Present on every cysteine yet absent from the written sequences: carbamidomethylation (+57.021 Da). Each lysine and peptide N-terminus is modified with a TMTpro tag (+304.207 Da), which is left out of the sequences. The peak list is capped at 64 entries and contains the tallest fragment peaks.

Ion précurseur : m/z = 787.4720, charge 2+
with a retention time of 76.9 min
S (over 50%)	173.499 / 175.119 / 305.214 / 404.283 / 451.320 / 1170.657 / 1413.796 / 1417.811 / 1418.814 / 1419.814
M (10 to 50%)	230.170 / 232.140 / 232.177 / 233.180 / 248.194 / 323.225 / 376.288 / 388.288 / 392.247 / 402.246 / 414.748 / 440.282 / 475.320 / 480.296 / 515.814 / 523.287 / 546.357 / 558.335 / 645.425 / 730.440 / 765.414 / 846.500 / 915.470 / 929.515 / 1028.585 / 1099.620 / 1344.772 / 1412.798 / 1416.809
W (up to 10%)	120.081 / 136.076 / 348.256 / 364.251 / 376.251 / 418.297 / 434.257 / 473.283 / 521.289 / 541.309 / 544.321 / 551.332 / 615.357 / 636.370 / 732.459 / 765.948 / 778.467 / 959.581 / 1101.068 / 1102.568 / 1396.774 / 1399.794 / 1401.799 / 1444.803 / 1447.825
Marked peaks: y1 (175.119) | y2 (232.140) | y4 (402.246) | y5 (473.283) | y6 (544.321) | y7 (615.357) | y10 (929.515) | y11 (1028.585) | y12 (1099.620) | y13 (1170.657) | b1 (404.283) | b2 (475.320) | b3 (546.357) | b4 (645.425) | b5 (732.459) | b6 (846.500) | b7 (959.581) | y12-H2O^2 (541.309) | a1 (376.288) | parent-H2O^2 (778.467) | tag ion (305.214)
First choice: VAAVSNIAAAAVGR
ID confidence: almost certain, 99%
PTMs: only the fixed ones; Precursor mass error: +1.4 ppm; Matched intensity: 34%; Backbone bonds with an ion: 12 of 13; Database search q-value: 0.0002

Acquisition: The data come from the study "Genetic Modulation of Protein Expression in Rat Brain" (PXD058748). Sample species: Rattus norvegicus. Experimental condition: material: whole brain. Peptides were generated by digestion with trypsin. Spectra were recorded on Orbitrap Fusion using HCD fragmentation.